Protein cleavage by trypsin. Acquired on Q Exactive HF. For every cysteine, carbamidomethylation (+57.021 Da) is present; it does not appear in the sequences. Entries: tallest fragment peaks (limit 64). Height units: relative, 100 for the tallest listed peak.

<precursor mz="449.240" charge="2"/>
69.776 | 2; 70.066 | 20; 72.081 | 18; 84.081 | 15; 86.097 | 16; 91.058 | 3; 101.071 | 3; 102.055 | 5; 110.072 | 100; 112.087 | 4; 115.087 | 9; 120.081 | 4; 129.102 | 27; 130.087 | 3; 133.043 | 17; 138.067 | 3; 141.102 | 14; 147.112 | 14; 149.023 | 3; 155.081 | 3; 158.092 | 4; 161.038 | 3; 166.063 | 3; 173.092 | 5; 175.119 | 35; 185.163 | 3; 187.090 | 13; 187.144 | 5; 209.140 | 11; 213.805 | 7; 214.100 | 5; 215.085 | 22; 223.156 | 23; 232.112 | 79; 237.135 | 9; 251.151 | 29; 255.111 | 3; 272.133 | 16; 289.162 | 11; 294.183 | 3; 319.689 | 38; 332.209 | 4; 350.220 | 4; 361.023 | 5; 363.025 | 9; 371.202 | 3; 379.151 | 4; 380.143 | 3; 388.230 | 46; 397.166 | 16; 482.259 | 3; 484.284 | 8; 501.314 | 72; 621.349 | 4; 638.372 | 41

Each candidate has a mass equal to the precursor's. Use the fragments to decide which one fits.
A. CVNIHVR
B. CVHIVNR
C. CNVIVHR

The answer is CVHIVNR, option B.

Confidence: 99%
Peak labels:
72.081	imm V
86.097	imm L/I
110.072	imm H
112.087	imm R-NH3
133.043	a1
158.092	y1-NH3
175.119	y1
209.140	int VH-CO
223.156	int HI-CO
232.112	a2
237.135	int VH
251.151	int HI
272.133	y2-NH3
289.162	y2
319.689	y5++
350.220	int VHI
371.202	y3-NH3
379.151	b3-H2O
388.230	y3
397.166	b3
484.284	y4-NH3
501.314	y4
621.349	y5-NH3
638.372	y5